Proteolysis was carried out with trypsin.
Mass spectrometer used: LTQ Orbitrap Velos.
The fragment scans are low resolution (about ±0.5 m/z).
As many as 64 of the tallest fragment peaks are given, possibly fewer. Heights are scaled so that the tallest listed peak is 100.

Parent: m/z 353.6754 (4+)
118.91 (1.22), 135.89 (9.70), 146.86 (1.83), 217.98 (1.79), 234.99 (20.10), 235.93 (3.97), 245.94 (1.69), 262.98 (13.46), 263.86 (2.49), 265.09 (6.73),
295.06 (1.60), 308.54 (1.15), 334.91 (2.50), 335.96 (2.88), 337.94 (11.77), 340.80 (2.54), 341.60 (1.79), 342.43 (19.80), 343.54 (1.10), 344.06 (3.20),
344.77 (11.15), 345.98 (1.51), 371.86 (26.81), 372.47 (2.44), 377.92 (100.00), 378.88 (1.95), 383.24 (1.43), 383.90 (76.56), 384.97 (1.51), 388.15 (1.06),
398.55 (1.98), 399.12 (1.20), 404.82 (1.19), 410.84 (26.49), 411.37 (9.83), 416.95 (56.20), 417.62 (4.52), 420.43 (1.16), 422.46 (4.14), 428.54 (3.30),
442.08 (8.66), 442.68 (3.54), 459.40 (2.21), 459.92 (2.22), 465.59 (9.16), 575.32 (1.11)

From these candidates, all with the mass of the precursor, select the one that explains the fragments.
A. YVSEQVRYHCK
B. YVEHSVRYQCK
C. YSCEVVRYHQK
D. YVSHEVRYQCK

YVEHSVRYQCK, option B.

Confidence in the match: 98%
Peak assignments: 377.92 is y3 | 442.08 is y7(2+) | 383.90 is y9(3+) | 416.95 is y10(3+) | 262.98 is b2 | 265.09 is b4(2+) | 378.88 is y3 isotope